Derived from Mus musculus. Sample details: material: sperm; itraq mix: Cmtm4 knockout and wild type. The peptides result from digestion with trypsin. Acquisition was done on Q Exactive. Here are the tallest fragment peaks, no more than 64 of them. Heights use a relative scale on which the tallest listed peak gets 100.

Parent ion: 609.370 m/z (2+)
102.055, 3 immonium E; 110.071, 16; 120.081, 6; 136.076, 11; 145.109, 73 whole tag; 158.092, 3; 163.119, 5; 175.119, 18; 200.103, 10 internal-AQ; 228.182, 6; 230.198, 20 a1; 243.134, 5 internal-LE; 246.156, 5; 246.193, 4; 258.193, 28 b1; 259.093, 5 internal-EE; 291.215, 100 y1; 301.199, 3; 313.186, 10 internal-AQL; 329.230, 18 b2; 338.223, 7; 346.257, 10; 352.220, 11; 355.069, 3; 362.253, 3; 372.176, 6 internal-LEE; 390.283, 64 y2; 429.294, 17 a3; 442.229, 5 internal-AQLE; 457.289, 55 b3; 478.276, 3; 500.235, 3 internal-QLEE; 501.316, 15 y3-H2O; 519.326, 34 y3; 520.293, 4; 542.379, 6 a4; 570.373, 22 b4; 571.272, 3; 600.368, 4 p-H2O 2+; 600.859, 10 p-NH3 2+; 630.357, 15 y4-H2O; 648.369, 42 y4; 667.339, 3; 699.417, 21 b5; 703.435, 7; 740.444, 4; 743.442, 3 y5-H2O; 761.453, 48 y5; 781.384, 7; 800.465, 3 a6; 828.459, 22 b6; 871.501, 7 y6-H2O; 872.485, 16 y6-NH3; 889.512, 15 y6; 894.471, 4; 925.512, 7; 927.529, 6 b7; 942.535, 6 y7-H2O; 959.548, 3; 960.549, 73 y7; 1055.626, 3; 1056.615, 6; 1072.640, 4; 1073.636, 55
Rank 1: (+144.10)-IAQLEEVK(+144.10)
Confidence: 99%
Molecular formula: C49[13C]6H96N12[15N]2O16
Calculated mass: 1216.7271 Da
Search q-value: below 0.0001
Source protein: ATP synthase peripheral stalk subunit b, mitochondrial (Atp5pb, Q9CQQ7)
Protein positions: 132-139
Order taken from the database: none